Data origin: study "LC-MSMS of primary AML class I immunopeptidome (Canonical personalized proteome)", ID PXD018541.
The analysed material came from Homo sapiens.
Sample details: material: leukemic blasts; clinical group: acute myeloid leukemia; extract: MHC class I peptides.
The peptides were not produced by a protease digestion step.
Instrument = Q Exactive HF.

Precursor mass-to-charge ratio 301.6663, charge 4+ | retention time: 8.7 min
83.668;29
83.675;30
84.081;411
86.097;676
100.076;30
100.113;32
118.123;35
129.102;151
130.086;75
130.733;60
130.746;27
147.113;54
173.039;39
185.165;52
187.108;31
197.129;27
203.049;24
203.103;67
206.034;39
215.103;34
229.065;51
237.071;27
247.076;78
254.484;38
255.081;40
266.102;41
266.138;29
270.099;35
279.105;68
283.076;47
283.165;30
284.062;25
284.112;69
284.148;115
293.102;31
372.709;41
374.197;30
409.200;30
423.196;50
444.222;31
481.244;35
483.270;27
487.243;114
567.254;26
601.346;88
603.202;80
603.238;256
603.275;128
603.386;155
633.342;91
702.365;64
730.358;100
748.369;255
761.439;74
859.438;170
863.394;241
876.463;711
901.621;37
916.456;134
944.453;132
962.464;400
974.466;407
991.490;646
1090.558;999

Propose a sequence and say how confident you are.
IVDDRGRSTGK (fairly confident, 95%)

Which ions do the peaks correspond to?
147.113 y1 +K
761.439 y7
254.484 y7^3
876.463 y8 +D
991.490 y9 +D
1090.558 y10 +V
129.102 y1-18
130.086 y1-17
187.108 y2-17
372.709 y7-17^2
859.438 y8-17
974.466 y9-17
487.243 y9-18^2
185.165 a2
215.103 internal-VD
84.081 immonium K-17
86.097 immonium L/I

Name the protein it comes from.
Splicing factor, proline- and glutamine-rich (SFPQ, P23246), residues 403 to 413.

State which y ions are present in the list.
y1, y7, y8, y9 and y10.

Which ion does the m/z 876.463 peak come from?
m/z 876.463 is identified as y8, representing the last 8 residues (DRGRSTGK), charge 1+.